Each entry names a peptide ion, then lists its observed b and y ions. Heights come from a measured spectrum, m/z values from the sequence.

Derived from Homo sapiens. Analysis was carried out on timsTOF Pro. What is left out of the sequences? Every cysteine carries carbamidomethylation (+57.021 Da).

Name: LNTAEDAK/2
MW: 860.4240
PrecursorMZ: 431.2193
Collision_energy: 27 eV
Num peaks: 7
333.177 69 y3+
462.219 89 y4+
529.262 56 b5+
533.257 41 y5+
634.304 45 y6+
644.289 28 b6+
748.347 100 y7+

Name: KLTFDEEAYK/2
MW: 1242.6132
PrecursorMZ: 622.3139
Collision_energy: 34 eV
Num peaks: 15
242.186 70 b2+
310.176 41 y2+
381.213 24 y3+
490.302 24 b4+
510.256 32 y4+
605.329 81 b5+
639.298 38 y5+
734.372 8 b6+
754.325 29 y6+
863.415 35 b7+
901.394 48 y7+
934.452 46 b8+
1002.441 100 y8+
1097.515 21 b9+
1115.526 60 y9+

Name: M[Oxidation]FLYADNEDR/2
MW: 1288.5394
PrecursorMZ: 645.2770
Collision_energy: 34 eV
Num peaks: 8
290.146 58 y2+
408.195 50 b3+
533.231 52 y4+
648.258 33 y5+
719.295 42 y6+
882.359 100 y7+
995.443 40 y8+
1142.511 61 y9+

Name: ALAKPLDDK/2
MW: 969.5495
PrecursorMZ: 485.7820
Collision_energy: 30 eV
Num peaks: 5
256.166 41 b3+
587.304 100 y5+
709.424 26 b7+
715.398 39 y6+
786.436 28 y7+

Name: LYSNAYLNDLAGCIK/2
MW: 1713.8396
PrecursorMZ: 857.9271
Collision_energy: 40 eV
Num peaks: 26
260.197 12 y2+
277.155 15 b2+
364.187 14 b3+
420.228 10 y3+
477.249 25 y4+
478.230 33 b4+
548.286 13 y5+
549.267 15 b5+
661.370 25 y6+
712.330 24 b6+
776.397 35 y7+
825.414 4 b7+
890.440 100 y8+
939.457 8 b8+
1003.524 74 y9+
1054.484 7 b9+
1166.587 74 y10+
1167.568 22 b10+
1237.625 17 y11+
1238.605 5 b11+
1295.627 9 b12+
1351.667 6 y12+
1438.699 14 y13+
1455.657 4 b13+
1568.741 3 b14+
1601.763 1 y14+

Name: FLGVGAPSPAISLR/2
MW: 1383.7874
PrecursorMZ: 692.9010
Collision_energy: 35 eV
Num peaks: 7
375.235 10 y3+
656.409 99 y6+
743.441 74 y7+
840.494 100 y8+
911.531 31 y9+
968.552 82 y10+
1124.642 39 y12+

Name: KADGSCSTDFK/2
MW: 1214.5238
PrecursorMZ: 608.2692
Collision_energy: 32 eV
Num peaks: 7
315.166 100 b3+
510.256 82 y4+
757.319 53 y6+
807.330 27 b8+
922.357 72 b9+
1069.426 64 b10+
1087.436 51 y10+

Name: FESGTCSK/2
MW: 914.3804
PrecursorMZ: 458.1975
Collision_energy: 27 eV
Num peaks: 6
277.118 48 b2+
394.175 43 y3+
495.223 24 y4+
552.245 39 y5+
639.277 100 y6+
768.319 63 y7+

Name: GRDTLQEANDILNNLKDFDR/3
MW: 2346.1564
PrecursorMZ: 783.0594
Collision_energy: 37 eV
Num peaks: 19
437.214 62 y3+
454.235 63 y7++
493.239 58 b9++
543.289 100 b5+
550.752 72 b10++
552.241 60 y4+
624.341 82 y10++
671.347 77 b6+
680.336 34 y5+
793.420 82 y6+
838.916 88 y14++
871.427 65 b8+
898.469 60 b16++
907.463 66 y7+
955.982 63 b17++
1021.506 58 y8+
1100.497 49 b10+
1134.590 31 y9+
1213.581 38 b11+

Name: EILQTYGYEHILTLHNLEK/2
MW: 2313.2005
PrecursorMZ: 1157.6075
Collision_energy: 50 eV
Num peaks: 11
276.155 100 y2+
389.239 54 y3+
585.324 33 b5+
640.341 42 y5+
748.388 45 b6+
854.473 13 y7+
967.557 19 y8+
1217.700 25 y10+
1234.574 27 b10+
1347.658 28 b11+
1566.828 38 y13+

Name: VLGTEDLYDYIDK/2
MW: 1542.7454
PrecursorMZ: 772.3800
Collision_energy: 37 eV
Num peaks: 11
500.271 72 b5+
538.287 93 y4+
615.298 48 b6+
653.314 67 y5+
728.383 56 b7+
816.377 100 y6+
929.461 67 y7+
1006.473 69 b9+
1173.531 22 y9+
1274.579 56 y10+
1331.600 40 y11+

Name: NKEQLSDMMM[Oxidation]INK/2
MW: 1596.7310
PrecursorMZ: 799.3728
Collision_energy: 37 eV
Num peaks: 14
243.145 36 b2+
372.188 68 b3+
374.240 100 y3+
500.246 70 b4+
613.330 61 b5+
700.362 71 b6+
783.356 9 y6+
815.389 46 b7+
898.383 45 y7+
985.415 62 y8+
1077.470 39 b9+
1224.506 32 b10+
1226.558 57 y10+
1355.600 49 y11+